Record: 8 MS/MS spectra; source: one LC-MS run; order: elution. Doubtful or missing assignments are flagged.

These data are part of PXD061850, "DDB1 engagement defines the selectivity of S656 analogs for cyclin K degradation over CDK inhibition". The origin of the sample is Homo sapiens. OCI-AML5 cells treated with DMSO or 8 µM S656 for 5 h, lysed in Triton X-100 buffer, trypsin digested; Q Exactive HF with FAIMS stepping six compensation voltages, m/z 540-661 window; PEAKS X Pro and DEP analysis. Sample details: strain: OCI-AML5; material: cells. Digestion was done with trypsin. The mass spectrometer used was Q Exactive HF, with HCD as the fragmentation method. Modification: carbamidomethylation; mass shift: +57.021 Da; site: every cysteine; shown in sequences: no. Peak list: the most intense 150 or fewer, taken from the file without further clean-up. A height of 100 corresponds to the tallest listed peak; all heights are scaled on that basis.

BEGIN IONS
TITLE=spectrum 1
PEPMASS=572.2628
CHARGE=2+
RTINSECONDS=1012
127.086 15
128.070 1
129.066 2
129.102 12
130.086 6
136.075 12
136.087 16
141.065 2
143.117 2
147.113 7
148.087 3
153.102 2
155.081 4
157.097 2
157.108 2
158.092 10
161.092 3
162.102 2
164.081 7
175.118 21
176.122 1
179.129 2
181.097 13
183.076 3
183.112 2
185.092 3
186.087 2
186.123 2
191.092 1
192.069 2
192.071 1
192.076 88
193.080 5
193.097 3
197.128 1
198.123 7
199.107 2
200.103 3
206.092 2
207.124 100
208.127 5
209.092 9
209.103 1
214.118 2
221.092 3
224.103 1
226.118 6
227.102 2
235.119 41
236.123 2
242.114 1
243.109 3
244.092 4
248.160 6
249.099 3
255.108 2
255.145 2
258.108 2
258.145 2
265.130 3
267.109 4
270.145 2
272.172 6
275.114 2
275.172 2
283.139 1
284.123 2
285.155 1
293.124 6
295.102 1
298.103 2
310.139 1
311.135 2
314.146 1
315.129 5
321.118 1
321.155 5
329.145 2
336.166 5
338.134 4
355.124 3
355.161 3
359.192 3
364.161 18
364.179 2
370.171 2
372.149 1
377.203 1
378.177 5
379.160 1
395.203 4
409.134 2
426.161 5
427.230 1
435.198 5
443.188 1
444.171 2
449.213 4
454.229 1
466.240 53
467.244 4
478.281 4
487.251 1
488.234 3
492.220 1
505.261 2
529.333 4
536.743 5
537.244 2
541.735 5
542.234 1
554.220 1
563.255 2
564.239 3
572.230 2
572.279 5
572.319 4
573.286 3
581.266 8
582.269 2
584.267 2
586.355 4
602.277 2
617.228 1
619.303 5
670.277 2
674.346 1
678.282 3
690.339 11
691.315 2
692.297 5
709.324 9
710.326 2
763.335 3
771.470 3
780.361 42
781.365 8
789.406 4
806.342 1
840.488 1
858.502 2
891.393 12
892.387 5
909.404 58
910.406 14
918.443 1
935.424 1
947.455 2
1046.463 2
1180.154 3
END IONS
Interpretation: (+26.02)-AHEAQDAGYR
Confidence in the match: 85%
Peak labels: 175.118 y(1), 395.203 y(3), 466.240 y(4), 581.266 y(5), 709.324 y(6), 780.361 y(7), 909.404 y(8), 1046.463 y(9), 235.119 b(2), 364.161 b(3), 435.198 b(4), 563.255 b(5), 678.282 b(6), 806.342 b(8), 157.108 y(1)-H2O, 158.092 y(1)-NH3, 321.155 y(2)-NH3, 378.177 y(3)-NH3, 449.213 y(4)-NH3, 564.239 y(5)-NH3, 691.315 y(6)-H2O, 692.297 y(6)-NH3, 763.335 y(7)-NH3, 891.393 y(8)-H2O, 207.124 a(2), 336.166 a(3), 129.066 int. AG, 193.097 int. GY-CO, 200.103 int. AQ, 221.092 int. GY, 244.092 int. QD, 249.099 int. HE-H2O, 267.109 int. HE, 311.135 int. EAQ-H2O, 315.129 int. AQD, 329.145 int. EAQ, 372.149 int. QDAG, 444.171 int. EAQD, 136.075 imm Y, 176.122 y(1) 13C, 208.127 a(2) 13C, 236.123 b(2) 13C, 467.244 y(4) 13C, 582.269 y(5) 13C, 710.326 y(6) 13C, 781.365 y(7) 13C, 910.406 y(8) 13C

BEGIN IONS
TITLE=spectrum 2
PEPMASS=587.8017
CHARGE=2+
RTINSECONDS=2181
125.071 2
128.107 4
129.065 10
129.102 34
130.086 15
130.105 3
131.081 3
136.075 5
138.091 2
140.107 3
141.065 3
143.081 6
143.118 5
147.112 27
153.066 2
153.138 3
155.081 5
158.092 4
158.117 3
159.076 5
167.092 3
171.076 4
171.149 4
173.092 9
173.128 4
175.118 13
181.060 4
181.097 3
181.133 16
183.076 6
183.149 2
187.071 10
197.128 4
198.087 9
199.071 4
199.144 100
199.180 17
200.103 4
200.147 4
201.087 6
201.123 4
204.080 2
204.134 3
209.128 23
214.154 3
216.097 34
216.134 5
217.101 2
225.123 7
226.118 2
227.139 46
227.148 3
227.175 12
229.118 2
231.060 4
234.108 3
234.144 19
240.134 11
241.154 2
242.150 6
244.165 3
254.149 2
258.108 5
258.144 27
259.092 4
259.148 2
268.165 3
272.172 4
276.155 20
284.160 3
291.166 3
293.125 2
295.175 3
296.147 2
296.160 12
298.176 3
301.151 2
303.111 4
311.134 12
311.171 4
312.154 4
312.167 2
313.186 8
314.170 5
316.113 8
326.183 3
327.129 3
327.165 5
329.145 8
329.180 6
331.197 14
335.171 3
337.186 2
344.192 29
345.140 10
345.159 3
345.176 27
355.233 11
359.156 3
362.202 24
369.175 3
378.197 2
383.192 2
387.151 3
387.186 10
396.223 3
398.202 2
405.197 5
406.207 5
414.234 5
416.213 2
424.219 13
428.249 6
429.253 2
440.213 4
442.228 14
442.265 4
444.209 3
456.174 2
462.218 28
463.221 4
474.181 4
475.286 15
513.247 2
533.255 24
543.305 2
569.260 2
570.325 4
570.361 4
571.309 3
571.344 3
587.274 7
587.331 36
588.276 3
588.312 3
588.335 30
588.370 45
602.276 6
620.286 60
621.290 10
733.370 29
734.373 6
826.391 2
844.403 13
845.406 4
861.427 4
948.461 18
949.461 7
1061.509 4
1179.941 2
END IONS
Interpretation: (+26.02)-LSSQISAGEEK
Confidence in the match: 85%
Peak labels: 147.112 y(1), 276.155 y(2), 405.197 y(3), 462.218 y(4), 533.255 y(5), 620.286 y(6), 733.370 y(7), 861.427 y(8), 948.461 y(9), 140.107 b(1), 227.139 b(2), 314.170 b(3), 442.228 b(4), 129.102 y(1)-H2O, 130.086 y(1)-NH3, 258.144 y(2)-H2O, 387.186 y(3)-H2O, 444.209 y(4)-H2O, 602.276 y(6)-H2O, 844.403 y(8)-NH3, 209.128 b(2)-H2O, 296.160 b(3)-H2O, 424.219 b(4)-H2O, 199.144 a(2), 414.234 a(4), 129.065 int. AG, 131.081 int. SA-CO, 141.065 int. SA-H2O, 159.076 int. SA, 173.128 int. IS-CO, 187.071 int. GE, 198.087 int. SQ-H2O, 201.123 int. IS, 214.154 int. QI-CO, 216.097 int. SQ, 242.150 int. QI, 258.108 int. AGE, 259.092 int. EE, 311.171 int. SQI-H2O, 316.113 int. GEE, 329.180 int. SQI, 345.140 int. SAGE, 387.151 int. AGEE, 416.213 int. SSQI, 130.105 y(1)-H2O 13C, 200.147 a(2) 13C, 217.101 int. SQ 13C, 259.148 y(2)-H2O 13C, 463.221 y(4) 13C, 621.290 y(6) 13C, 734.373 y(7) 13C, 845.406 y(8)-NH3 13C, 949.461 y(9) 13C

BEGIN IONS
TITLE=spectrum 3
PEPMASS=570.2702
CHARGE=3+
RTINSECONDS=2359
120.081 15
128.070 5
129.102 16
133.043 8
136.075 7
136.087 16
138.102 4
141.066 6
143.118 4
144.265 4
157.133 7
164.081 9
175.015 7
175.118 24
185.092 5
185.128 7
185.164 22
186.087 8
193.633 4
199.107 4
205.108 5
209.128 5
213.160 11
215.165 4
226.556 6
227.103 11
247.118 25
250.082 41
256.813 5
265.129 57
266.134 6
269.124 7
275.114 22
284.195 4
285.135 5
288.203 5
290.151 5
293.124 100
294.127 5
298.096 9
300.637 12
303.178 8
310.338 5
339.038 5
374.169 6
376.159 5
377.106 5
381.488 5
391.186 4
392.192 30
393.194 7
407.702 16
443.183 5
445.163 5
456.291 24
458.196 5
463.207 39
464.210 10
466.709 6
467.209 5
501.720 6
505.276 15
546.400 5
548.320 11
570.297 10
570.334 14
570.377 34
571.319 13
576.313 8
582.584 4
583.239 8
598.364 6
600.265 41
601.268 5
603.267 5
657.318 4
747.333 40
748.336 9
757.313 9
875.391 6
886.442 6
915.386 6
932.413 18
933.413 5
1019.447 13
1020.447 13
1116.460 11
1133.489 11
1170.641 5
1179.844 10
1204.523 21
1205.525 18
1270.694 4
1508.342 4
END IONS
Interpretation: (+26.02)-EHVIANSGQFHCQR
Confidence in the match: 90%
Peak labels: 175.118 y(1), 303.178 y(2), 463.207 y(3), 600.265 y(4), 300.637 y(4) 2+, 747.333 y(5), 374.169 y(5) 2+, 875.391 y(6), 932.413 y(7), 466.709 y(7) 2+, 1019.447 y(8), 1133.489 y(9), 1204.523 y(10), 293.124 b(2), 392.192 b(3), 505.276 b(4), 576.313 b(5), 583.239 y(4)-NH3, 915.386 y(7)-NH3, 458.196 y(7)-NH3 2+, 1116.460 y(9)-NH3, 275.114 b(2)-H2O, 128.070 a(1), 265.129 a(2), 548.320 a(5), 157.133 int. IA-CO, 185.128 int. IA, 185.164 int. VI-CO, 186.087 int. AN, 213.160 int. VI, 284.195 int. VIA, 285.135 int. FH, 298.096 int. HC, 445.163 int. FHC, 120.081 imm F, 133.043 imm C(cam), 266.134 a(2) 13C, 294.127 b(2) 13C, 393.194 b(3) 13C, 464.210 y(3) 13C, 467.209 y(7) 2+ 13C, 601.268 y(4) 13C, 748.336 y(5) 13C, 933.413 y(7) 13C, 1020.447 y(8) 13C, 1205.525 y(10) 13C

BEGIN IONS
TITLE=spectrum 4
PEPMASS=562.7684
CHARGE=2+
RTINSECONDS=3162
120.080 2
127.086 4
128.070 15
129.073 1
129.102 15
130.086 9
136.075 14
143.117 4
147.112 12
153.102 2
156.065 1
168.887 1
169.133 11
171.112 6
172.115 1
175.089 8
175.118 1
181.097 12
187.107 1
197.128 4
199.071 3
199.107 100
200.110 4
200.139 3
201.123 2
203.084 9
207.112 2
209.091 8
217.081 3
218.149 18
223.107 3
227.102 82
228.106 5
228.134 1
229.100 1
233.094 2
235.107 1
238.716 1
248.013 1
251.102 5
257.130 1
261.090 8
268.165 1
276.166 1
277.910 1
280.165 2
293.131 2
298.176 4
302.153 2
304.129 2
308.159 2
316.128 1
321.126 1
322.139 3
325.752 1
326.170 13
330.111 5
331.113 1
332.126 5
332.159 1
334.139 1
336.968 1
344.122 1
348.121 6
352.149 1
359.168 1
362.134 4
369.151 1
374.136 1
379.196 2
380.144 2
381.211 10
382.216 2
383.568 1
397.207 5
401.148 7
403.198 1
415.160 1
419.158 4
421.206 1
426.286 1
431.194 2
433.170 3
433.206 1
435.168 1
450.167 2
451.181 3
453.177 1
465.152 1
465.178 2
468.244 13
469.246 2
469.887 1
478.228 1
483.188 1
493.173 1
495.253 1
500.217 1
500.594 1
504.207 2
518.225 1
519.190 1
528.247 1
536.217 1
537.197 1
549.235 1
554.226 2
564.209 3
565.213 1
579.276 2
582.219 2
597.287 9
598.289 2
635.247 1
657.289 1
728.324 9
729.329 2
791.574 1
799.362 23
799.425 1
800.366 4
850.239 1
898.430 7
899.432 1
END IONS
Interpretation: (+26.02)-EAVAMESYAK
Confidence in the match: 90%
Peak labels: 147.112 y(1), 218.149 y(2), 381.211 y(3), 468.244 y(4), 597.287 y(5), 728.324 y(6), 799.362 y(7), 898.430 y(8), 156.065 b(1), 227.102 b(2), 326.170 b(3), 397.207 b(4), 528.247 b(5), 657.289 b(6), 129.102 y(1)-H2O, 130.086 y(1)-NH3, 200.139 y(2)-H2O, 201.123 y(2)-NH3, 579.276 y(5)-H2O, 209.091 b(2)-H2O, 308.159 b(3)-H2O, 379.196 b(4)-H2O, 128.070 a(1), 199.107 a(2), 298.176 a(3), 143.117 int. AV-CO, 171.112 int. AV, 175.089 int. AM-CO, 199.071 int. ES-H2O, 203.084 int. AM, 207.112 int. YA-CO, 217.081 int. ES, 223.107 int. SY-CO, 233.094 int. ME-CO, 235.107 int. YA, 251.102 int. SY, 261.090 int. ME, 302.153 int. VAM, 304.129 int. SYA-H2O, 322.139 int. SYA, 330.111 int. MES-H2O, 332.126 int. AME, 348.121 int. MES, 362.134 int. ESY-H2O, 380.144 int. ESY, 419.158 int. AMES, 431.194 int. VAME, 451.181 int. ESYA, 136.075 imm Y, 129.073 a(1) 13C, 172.115 int. AV 13C, 200.110 a(2) 13C, 228.106 b(2) 13C, 331.113 int. MES-H2O 13C, 382.216 y(3) 13C, 469.246 y(4) 13C, 598.289 y(5) 13C, 729.329 y(6) 13C, 800.366 y(7) 13C, 899.432 y(8) 13C

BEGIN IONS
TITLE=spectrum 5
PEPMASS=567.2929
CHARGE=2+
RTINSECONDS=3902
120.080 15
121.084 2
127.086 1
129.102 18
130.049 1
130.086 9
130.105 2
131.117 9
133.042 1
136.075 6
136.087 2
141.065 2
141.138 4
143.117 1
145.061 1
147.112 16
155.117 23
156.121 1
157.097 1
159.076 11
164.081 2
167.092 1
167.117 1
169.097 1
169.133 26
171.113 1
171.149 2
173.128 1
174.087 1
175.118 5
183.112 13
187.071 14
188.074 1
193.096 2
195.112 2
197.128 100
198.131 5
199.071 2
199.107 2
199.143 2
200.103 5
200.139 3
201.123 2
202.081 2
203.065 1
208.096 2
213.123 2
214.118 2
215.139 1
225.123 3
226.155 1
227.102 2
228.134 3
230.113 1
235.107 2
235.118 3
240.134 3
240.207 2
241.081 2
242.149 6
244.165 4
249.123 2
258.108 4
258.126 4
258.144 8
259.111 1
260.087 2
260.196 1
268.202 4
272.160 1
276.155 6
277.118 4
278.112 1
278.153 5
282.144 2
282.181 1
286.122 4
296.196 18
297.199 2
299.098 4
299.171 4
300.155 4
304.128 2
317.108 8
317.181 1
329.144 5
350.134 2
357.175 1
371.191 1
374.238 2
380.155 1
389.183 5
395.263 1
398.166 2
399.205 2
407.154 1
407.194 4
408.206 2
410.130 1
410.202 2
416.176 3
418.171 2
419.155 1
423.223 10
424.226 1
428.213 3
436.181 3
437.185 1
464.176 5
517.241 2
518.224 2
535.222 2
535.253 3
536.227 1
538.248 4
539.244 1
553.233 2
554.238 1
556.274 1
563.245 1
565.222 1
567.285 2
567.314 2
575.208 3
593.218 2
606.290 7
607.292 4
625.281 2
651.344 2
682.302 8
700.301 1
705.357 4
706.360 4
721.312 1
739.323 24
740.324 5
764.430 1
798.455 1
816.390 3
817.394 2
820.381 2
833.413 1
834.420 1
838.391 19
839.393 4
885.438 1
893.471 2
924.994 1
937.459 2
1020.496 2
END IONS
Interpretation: (+26.02)-IGVVGGSDFEK
Confidence in the match: 75%
Peak labels: 147.112 y(1), 276.155 y(2), 423.223 y(3), 538.248 y(4), 625.281 y(5), 682.302 y(6), 739.323 y(7), 838.391 y(8), 937.459 y(9), 197.128 b(2), 296.196 b(3), 395.263 b(4), 129.102 y(1)-H2O, 130.086 y(1)-NH3, 258.144 y(2)-H2O, 721.312 y(7)-H2O, 820.381 y(8)-H2O, 169.133 a(2), 268.202 a(3), 145.061 int. GS, 157.097 int. GV, 171.149 int. VV-CO, 199.143 int. VV, 202.081 int. GGS, 203.065 int. SD, 214.118 int. VGG, 249.123 int. FE-CO, 260.087 int. GSD, 277.118 int. FE, 317.108 int. GGSD, 350.134 int. SDF, 407.154 int. GSDF, 120.080 imm F, 121.084 imm F 13C, 130.105 y(1)-H2O 13C, 198.131 b(2) 13C, 297.199 b(3) 13C, 424.226 y(3) 13C, 740.324 y(7) 13C, 839.393 y(8) 13C

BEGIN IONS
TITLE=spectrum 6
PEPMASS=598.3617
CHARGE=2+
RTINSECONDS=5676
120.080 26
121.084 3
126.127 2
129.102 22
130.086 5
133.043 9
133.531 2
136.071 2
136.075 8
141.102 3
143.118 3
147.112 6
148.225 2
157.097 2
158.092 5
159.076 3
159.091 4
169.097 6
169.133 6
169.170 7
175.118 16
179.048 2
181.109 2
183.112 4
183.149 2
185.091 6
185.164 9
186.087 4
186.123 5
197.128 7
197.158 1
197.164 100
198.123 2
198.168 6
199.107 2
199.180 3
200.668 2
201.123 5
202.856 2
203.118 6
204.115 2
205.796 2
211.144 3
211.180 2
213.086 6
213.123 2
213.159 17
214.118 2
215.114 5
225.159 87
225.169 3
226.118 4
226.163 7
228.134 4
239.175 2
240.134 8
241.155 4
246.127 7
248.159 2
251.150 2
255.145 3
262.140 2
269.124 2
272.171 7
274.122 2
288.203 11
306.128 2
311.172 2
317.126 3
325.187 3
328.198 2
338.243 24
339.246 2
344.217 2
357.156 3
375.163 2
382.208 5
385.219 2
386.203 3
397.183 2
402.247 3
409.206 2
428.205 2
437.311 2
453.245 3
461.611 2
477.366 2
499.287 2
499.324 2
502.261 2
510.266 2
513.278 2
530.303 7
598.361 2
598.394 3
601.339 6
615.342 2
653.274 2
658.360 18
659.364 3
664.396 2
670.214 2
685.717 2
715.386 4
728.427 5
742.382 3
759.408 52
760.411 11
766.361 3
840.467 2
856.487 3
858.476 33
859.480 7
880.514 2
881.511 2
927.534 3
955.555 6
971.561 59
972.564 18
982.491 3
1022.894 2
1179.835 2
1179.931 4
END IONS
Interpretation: (+26.02)-VVLVTGAGAGLGR
Confidence in the match: 85%
Peak labels: 175.118 y(1), 402.247 y(4), 530.303 y(6), 601.339 y(7), 658.360 y(8), 759.408 y(9), 858.476 y(10), 971.561 y(11), 225.159 b(2), 338.243 b(3), 437.311 b(4), 158.092 y(1)-NH3, 215.114 y(2)-NH3, 328.198 y(3)-NH3, 385.219 y(4)-NH3, 513.278 y(6)-NH3, 742.382 y(9)-NH3, 840.467 y(10)-H2O, 197.164 a(2), 598.361 parent 2+, 159.076 int. TG, 183.112 int. VT-H2O, 185.164 int. VL-CO, 186.087 int. GAG, 201.123 int. VT, 213.159 int. VL, 228.134 int. GLG, 198.168 a(2) 13C, 226.163 b(2) 13C, 339.246 b(3) 13C, 659.364 y(8) 13C, 760.411 y(9) 13C, 859.480 y(10) 13C, 972.564 y(11) 13C

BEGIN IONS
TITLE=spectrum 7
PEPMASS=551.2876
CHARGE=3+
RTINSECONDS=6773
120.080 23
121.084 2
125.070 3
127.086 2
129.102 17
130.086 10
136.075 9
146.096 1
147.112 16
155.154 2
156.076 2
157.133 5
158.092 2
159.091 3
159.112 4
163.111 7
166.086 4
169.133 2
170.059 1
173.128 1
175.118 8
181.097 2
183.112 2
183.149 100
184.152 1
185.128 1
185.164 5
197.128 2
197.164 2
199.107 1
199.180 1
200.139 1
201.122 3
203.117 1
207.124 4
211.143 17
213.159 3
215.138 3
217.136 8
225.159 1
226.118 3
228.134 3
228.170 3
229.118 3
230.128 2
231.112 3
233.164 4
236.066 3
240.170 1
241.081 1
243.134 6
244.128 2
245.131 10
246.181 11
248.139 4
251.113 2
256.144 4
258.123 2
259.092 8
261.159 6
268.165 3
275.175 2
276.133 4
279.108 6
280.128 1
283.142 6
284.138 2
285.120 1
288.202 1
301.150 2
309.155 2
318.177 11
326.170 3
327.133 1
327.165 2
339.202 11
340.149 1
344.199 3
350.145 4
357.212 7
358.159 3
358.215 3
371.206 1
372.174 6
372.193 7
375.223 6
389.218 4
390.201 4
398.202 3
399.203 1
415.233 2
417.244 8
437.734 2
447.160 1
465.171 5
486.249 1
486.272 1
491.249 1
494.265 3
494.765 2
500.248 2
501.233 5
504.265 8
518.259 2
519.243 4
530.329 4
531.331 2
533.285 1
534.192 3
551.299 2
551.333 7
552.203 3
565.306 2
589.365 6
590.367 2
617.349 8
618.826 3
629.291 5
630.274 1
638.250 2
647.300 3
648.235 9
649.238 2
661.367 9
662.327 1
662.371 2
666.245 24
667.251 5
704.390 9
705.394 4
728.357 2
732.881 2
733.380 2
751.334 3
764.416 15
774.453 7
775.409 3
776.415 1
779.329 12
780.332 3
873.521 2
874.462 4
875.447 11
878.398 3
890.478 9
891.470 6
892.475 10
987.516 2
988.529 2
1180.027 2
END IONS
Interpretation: (+26.02)-DHADSNIVIMLVGNK
Confidence in the match: 90%
Peak labels: 147.112 y(1), 318.177 y(3), 417.244 y(4), 530.329 y(5), 661.367 y(6), 774.453 y(7), 873.521 y(8), 279.108 b(2), 350.145 b(3), 465.171 b(4), 666.245 b(6), 779.329 b(7), 878.398 b(8), 129.102 y(1)-H2O, 130.086 y(1)-NH3, 244.128 y(2)-NH3, 301.150 y(3)-NH3, 447.160 b(4)-H2O, 534.192 b(5)-H2O, 648.235 b(6)-H2O, 251.113 a(2), 638.250 a(6), 751.334 a(7), 344.199 int. VIM, 358.215 int. IML, 531.331 y(5) 13C, 649.238 b(6)-H2O 13C, 662.371 y(6) 13C, 667.251 b(6) 13C, 780.332 b(7) 13C

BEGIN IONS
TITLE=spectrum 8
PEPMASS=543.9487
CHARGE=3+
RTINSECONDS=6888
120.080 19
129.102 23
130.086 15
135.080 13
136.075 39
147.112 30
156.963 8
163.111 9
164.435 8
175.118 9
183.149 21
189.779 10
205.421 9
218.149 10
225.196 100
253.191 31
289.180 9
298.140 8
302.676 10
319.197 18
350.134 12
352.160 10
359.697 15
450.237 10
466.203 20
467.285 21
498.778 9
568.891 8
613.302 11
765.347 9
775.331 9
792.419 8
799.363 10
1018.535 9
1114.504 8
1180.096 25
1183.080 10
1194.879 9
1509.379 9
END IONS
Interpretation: (+26.02)-LIVDHNIADYMTAK
Confidence in the match: 90%
Peak labels: 147.112 y(1), 218.149 y(2), 319.197 y(3), 450.237 y(4), 613.302 y(5), 799.363 y(7), 253.191 b(2), 467.285 b(4), 302.676 b(5) 2+, 359.697 b(6) 2+, 129.102 y(1)-H2O, 130.086 y(1)-NH3, 225.196 a(2), 350.134 int. ADY, 352.160 int. VDH, 466.203 int. VDHN, 136.075 imm Y